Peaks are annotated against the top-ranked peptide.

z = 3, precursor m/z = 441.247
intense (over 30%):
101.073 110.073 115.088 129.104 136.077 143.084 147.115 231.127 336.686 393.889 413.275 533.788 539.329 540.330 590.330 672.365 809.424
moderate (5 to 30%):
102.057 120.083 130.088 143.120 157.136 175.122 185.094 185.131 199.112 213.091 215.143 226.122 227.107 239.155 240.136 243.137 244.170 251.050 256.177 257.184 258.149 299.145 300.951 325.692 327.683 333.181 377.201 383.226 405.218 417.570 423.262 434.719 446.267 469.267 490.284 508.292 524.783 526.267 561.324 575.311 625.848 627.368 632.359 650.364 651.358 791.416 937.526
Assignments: imm. E (102.057) | imm. H (110.073) | a2 (115.088) | y1-H2O (129.104) | y1-NH3 (130.088) | b2 (143.084) | y1 (147.115) | AI-CO internal (157.136) | AI internal (185.131) | PE-CO internal (199.112) | IE-CO internal (215.143) | PE internal (227.107) | IE internal (243.137) | y2-H2O (258.149) | b6 2+ (325.692) | y6-H2O 2+ (327.683) | y3 (333.181) | y6 2+ (336.686) | y10 3+ (393.889) | y7 2+ (405.218) | y11 3+ (417.570) | y4 (446.267) | y8 2+ (469.267) | IEKH internal (508.292) | y9-H2O 2+ (524.783) | y9 2+ (533.788) | y5 (575.311) | y10 2+ (590.330) | y11 2+ (625.848) | b6-H2O (632.359) | y6 (672.365) | y7-H2O (791.416) | y7 (809.424) | y8 (937.526)
Candidate: AAIEKHPELGEK - 0.99
Mods: none; Monoisotopic mass: 1320.7038 Da; Explained intensity: 66%; Backbone bonds with an ion: 10 of 11; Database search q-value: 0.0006; Peptide ends: one end was not made by the enzyme

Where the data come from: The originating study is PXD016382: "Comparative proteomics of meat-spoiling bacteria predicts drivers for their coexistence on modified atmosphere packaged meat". Proteolysis: trypsin. The instrument in this experiment was Q Exactive HF-X; ions were fragmented by HCD.